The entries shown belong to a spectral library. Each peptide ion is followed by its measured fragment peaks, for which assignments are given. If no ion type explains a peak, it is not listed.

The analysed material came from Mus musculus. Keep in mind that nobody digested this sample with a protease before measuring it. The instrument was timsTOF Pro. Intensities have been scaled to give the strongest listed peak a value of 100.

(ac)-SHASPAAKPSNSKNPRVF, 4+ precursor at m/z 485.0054
- 518.30 100 (y4)
- 632.34 72 (y5)
- 1145.61 66 (y10)
- 425.17 48 (b4)
- 760.44 32 (y6)
- 593.27 27 (b6)
- 1048.55 24 (y9)
- 847.48 21 (y7)
- 407.16 17 (b4-H2O)
- 338.14 14 (b3)
- 961.50 12 (y8)
- 1031.52 12 (y9-NH3)
Match probability: 99%

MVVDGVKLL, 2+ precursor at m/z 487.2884
- 743.46 100 (y7)
- 644.39 49 (y6)
- 842.53 39 (y8)
- 373.27 29 (y3)
- 529.36 18 (y5)
- 371.19 15 (internal-VVDG)
- 398.27 15 (internal-GVKL)
- 725.44 10 (y7-H2O)
- 445.20 9 (b4)
- 400.21 8 (internal-DGVK)
- 502.22 5 (b5)
- 626.37 3 (y6-H2O)
Match probability: 99%

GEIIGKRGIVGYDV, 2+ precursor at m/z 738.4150
- 1475.81 100 (prec)
- 1358.72 31 (b13)
- 1063.58 18 (y10)
- 1176.67 11 (y11)
- 1215.71 8 (a12)
- 1243.71 8 (b12)
- 1023.63 7 (b10)
- 924.55 5 (b9)
- 878.47 5 (y8)
- 1006.57 4 (y9)
- 300.15 3 (b3)
- 995.63 3 (a10)
- 435.18 2 (y4-H2O)
- 336.12 2 (internal-GYD)
- 754.45 2 (b7)
Match probability: 99%